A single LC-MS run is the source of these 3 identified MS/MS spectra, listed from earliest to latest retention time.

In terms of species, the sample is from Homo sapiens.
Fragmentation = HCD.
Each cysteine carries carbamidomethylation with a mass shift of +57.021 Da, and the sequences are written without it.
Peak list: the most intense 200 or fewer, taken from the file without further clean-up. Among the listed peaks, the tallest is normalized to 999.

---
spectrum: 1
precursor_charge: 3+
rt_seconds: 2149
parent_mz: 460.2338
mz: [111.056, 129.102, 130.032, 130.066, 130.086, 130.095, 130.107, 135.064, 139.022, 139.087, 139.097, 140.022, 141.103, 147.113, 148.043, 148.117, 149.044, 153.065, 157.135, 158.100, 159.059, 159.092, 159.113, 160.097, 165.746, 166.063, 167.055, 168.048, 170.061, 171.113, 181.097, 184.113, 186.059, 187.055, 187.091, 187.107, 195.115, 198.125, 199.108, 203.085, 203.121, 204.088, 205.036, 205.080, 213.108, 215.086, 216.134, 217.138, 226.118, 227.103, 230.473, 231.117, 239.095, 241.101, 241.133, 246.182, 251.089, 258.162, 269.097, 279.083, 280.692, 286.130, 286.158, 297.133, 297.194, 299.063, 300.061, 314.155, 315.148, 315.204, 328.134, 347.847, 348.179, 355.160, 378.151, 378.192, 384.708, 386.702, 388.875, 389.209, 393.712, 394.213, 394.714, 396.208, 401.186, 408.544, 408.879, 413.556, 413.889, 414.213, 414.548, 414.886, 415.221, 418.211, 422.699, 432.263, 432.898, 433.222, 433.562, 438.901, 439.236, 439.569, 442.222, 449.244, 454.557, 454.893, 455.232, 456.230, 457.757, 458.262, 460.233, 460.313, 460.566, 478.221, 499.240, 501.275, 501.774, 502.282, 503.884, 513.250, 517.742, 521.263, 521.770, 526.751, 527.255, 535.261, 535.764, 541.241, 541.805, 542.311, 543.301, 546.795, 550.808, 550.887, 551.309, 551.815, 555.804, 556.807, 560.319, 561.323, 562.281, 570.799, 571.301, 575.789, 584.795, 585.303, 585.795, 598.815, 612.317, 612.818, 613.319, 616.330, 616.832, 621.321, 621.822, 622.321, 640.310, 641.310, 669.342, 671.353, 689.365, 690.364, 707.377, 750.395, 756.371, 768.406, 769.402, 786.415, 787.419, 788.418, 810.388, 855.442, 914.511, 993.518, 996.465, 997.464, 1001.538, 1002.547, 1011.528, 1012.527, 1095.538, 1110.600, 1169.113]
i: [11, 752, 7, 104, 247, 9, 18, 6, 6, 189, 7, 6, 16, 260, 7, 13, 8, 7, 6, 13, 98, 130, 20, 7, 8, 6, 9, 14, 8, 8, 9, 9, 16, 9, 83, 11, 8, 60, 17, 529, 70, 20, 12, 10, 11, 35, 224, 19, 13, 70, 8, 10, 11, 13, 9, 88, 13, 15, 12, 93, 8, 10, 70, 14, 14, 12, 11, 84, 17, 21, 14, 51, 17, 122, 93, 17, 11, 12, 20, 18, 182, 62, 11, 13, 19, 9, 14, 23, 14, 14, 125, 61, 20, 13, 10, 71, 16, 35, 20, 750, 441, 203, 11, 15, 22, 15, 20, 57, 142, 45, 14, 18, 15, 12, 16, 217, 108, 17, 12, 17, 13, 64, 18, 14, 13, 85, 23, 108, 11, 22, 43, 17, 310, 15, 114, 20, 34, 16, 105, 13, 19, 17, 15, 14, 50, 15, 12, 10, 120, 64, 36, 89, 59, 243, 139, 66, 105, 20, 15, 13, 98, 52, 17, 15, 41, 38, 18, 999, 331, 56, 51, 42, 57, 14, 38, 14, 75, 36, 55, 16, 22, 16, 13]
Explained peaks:
y1-H2O+ 129.10
y1-NH3+ 130.09
y1+ 147.11
y1+ M+1 148.12
W immonium 159.09
W immonium M+1 160.10
b2-CH4SO+ 215.09
y2+ 246.18
a2+ 251.09
b2+ 279.08
int VSK-H2O 297.19
b3-CH4SO+ 314.16
int VSK 315.20
int PEQ 355.16
b3+ 378.15
y6-H2O++ 384.71
y6++ 393.71
y6++ M+1 394.21
y6++ M+2 394.71
b7-H2O++ 401.19
int QWV 414.21
y3+ 432.26
precursor-CH4SO+++ 438.90
precursor-CH4SO+++ M+1 439.24
precursor-CH4SO+++ M+2 439.57
y7-NH3++ 449.24
precursor-NH3+++ 454.56
precursor-NH3+++ M+1 454.89
precursor-NH3+++ M+2 455.23
y7++ 457.76
y7++ M+1 458.26
precursor+++ 460.23
precursor+++ M+1 460.57
y8++ 501.28
y8++ M+1 501.77
int PEQW 541.24
y9-H2O++ 541.81
y4-H2O+ 542.31
y9++ 550.81
y9++ M+1 551.31
y9++ M+2 551.82
y4+ 560.32
y4+ M+1 561.32
y10++ 616.33
y10++ M+1 616.83
int PEQWV 640.31
int PEQWV M+1 641.31
y5-H2O+ 671.35
y5+ 689.37
y5+ M+1 690.36
y6-H2O+ 768.41
y6+ 786.42
y6+ M+1 787.42
y6+ M+2 788.42
y7+ 914.51
y8+ 1001.54
y8+ M+1 1002.55
Likeliest peptide: M[+15.9949]MVSKPEQWVK
Conf.: 0.90
Also possible: MM[+15.9949]VSKPEQWVK, probability 0.05
The peaks do not settle the modification site.

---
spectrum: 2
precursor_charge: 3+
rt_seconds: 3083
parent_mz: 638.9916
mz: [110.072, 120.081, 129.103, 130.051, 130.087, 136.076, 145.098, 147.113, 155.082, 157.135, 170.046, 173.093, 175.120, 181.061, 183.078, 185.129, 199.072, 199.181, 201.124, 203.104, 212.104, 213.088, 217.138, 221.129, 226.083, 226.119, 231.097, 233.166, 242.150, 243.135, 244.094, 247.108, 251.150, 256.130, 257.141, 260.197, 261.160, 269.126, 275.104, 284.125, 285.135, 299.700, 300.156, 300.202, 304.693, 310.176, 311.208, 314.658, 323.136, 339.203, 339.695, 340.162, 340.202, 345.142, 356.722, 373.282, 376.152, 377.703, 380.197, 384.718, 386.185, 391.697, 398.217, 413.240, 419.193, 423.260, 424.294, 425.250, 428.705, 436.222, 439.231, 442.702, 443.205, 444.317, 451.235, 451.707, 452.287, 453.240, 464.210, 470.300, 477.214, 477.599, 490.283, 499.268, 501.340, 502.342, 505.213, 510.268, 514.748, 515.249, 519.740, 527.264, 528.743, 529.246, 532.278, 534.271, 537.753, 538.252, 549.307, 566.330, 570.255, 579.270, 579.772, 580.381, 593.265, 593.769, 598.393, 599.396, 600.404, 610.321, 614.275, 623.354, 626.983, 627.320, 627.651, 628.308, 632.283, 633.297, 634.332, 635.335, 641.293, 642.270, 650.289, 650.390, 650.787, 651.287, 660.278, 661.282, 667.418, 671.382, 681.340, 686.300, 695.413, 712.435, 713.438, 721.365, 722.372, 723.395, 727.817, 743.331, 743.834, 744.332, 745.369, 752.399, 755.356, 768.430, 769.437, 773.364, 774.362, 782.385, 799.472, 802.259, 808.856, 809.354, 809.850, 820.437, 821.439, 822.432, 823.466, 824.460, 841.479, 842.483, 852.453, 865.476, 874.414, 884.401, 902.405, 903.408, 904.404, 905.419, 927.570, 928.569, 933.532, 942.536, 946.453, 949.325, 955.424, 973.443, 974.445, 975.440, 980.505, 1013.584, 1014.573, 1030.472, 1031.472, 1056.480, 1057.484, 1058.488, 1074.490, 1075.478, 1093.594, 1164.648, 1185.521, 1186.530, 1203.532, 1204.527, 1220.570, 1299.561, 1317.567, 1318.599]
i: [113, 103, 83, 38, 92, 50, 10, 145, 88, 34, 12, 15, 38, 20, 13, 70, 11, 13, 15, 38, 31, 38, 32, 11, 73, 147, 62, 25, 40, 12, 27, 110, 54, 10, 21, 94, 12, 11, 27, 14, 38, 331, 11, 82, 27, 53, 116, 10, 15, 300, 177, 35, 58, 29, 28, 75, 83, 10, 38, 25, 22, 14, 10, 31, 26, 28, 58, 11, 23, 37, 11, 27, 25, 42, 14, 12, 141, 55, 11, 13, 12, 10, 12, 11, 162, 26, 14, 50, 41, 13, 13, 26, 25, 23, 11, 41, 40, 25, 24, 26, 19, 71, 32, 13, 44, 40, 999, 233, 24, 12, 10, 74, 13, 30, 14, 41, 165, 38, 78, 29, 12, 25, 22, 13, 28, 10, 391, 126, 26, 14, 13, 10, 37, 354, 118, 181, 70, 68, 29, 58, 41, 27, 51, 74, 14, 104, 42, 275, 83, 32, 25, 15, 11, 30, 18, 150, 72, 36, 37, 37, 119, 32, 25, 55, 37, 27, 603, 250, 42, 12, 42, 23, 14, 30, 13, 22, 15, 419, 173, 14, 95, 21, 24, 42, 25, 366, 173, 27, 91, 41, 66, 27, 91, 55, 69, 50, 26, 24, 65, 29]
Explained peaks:
H immonium 110.07
F immonium 120.08
y1-H2O+ 129.10
y1-NH3+ 130.09
Y immonium 136.08
int AT-CO 145.10
y1+ 147.11
int PG 155.08
int AL-CO 157.14
int AT 173.09
int AL 185.13
int TE-CO 203.10
int NP 212.10
int TE-H2O 213.09
int EN-H2O 226.08
int PGA 226.12
int TE 231.10
int GAL 242.15
int LE 243.14
int EN 244.09
a2+ 247.11
int HL 251.15
int FH-CO 257.14
y2+ 260.20
int NPG 269.13
b2+ 275.10
int FH 285.14
y6++ 299.70
y6++ M+1 300.20
int PGAL 339.20
int NPGA 340.16
int TEN 345.14
y7++ 356.72
y3+ 373.28
b3+ 376.15
int HLE 380.20
int TFH 386.19
int FHL 398.22
b7-H2O++ 442.70
b7-H2O++ M+1 443.21
y4+ 444.32
b7++ 451.71
int PGALI 452.29
int TFHL 499.27
y5+ 501.34
y5+ M+1 502.34
b4-H2O+ 505.21
int FHLE 527.26
b9-H2O++ 528.74
b9-H2O++ M+1 529.25
b9++ 537.75
b9++ M+1 538.25
b10-H2O++ 593.27
b10-H2O++ M+1 593.77
y6+ 598.39
y6+ M+1 599.40
y6+ M+2 600.40
a5+ 632.28
b5-H2O+ 642.27
b11-H2O++ 650.29
b11-H2O++ M+1 650.79
b11-H2O++ M+2 651.29
b5+ 660.28
b5+ M+1 661.28
y7-NH3+ 695.41
y7+ 712.44
y7+ M+1 713.44
b13-NH3++ 727.82
a6+ 745.37
b6-H2O+ 755.36
b6+ 773.36
b6+ M+1 774.36
y8-H2O+ 823.47
y8-NH3+ 824.46
y8+ 841.48
y8+ M+1 842.48
a7+ 874.41
b7-H2O+ 884.40
b7+ 902.41
b7+ M+1 903.41
b7+ M+2 904.40
b8-H2O+ 955.42
b8+ 973.44
b8+ M+1 974.45
b9-H2O+ 1056.48
b9-H2O+ M+1 1057.48
b9-H2O+ M+2 1058.49
b9+ 1074.49
b10-H2O+ 1185.52
b10-H2O+ M+1 1186.53
b10+ 1203.53
b10+ M+1 1204.53
b11-H2O+ 1299.56
b11+ 1317.57
Likeliest peptide: [-17.0265]-QYTFHLEATENPGALIK
Conf.: 0.99

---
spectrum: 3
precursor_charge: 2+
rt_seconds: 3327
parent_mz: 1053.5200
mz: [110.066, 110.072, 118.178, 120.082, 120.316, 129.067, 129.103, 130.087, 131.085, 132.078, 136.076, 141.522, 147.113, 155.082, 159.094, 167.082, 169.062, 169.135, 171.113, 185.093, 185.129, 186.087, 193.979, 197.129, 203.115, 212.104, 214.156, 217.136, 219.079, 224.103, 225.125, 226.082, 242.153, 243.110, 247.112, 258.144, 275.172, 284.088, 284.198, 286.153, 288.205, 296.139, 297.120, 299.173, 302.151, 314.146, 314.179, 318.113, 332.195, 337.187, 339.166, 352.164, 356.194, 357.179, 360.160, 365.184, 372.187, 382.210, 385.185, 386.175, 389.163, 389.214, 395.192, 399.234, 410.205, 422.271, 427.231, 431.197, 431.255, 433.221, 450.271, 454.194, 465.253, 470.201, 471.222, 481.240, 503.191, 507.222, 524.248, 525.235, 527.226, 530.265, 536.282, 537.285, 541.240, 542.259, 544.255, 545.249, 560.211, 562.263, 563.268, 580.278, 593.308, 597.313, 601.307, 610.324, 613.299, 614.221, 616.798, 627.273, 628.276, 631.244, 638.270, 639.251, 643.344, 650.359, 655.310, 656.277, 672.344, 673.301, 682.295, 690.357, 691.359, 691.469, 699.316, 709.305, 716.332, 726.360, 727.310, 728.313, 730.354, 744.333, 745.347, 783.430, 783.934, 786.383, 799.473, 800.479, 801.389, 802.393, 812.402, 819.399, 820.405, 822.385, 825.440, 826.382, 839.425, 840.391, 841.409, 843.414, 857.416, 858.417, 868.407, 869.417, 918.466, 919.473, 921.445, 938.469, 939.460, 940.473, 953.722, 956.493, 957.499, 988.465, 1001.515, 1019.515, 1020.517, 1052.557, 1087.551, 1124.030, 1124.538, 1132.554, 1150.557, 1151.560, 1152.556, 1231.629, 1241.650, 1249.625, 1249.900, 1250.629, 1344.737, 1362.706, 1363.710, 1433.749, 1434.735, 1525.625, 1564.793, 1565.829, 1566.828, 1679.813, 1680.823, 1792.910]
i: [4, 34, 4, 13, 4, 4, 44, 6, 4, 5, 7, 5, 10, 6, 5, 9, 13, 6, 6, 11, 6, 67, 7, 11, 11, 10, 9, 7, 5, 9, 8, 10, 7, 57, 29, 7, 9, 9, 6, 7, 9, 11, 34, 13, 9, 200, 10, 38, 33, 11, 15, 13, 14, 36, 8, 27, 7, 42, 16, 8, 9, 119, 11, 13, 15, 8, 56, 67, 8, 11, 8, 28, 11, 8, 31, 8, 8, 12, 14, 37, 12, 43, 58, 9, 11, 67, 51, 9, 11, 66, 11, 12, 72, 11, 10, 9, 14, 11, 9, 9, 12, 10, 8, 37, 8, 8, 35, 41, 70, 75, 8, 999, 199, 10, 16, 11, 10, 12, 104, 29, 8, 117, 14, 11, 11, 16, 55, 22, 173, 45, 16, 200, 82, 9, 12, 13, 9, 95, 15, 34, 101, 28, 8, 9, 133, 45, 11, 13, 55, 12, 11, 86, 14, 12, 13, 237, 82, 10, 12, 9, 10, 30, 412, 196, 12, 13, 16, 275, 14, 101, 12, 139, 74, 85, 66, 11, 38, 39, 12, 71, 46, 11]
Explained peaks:
F immonium 120.08
y1-H2O+ 129.10
y1-NH3+ 130.09
y1+ 147.11
int PG 155.08
b2-NH3+ 169.06
int AL 185.13
b2+ 186.09
int QI-CO 214.16
int QI 242.15
int NQ 243.11
y2-NH3+ 258.14
y2+ 275.17
int ALV 284.20
a3+ 286.15
b3-H2O+ 296.14
b3-NH3+ 297.12
int PGF 302.15
b3+ 314.15
int DMA 318.11
y3+ 332.20
int NQI 356.19
int QID 357.18
int IDM 360.16
y4-NH3+ 372.19
y4+ 389.21
a4+ 399.23
b4-NH3+ 410.21
b4+ 427.23
int IDMA 431.20
int NQID 471.22
b5-H2O+ 524.25
b5-NH3+ 525.24
y5+ 536.28
y5+ M+1 537.29
b5+ 542.26
int PGFGGQ 544.26
y6+ 593.31
y12-NH3++ 616.80
b6-NH3+ 656.28
b6+ 673.30
y7+ 690.36
y7+ M+1 691.36
b7-NH3+ 727.31
b7-NH3+ M+1 728.31
b7+ 744.33
y8-H2O+ 801.39
y8-H2O+ M+1 802.39
y8+ 819.40
y8+ M+1 820.41
b8-NH3+ 840.39
b8+ 857.42
b8+ M+1 858.42
y9+ 918.47
y9+ M+1 919.47
b9-H2O+ 938.47
b9-NH3+ 939.46
b9+ 956.49
b9+ M+1 957.50
y10-H2O+ 1001.52
y10+ 1019.52
y10+ M+1 1020.52
y11-H2O+ 1132.55
y11+ 1150.56
y11+ M+1 1151.56
y11+ M+2 1152.56
y12-H2O+ 1231.63
y12+ 1249.63
y12+ M+1 1250.63
y13+ 1362.71
y13+ M+1 1363.71
y14+ 1433.75
y15+ 1564.79
y16+ 1679.81
y16+ M+1 1680.82
y17+ 1792.91
Likeliest peptide: ANQIDMALVMTVEPGFGGQK
Conf.: 0.99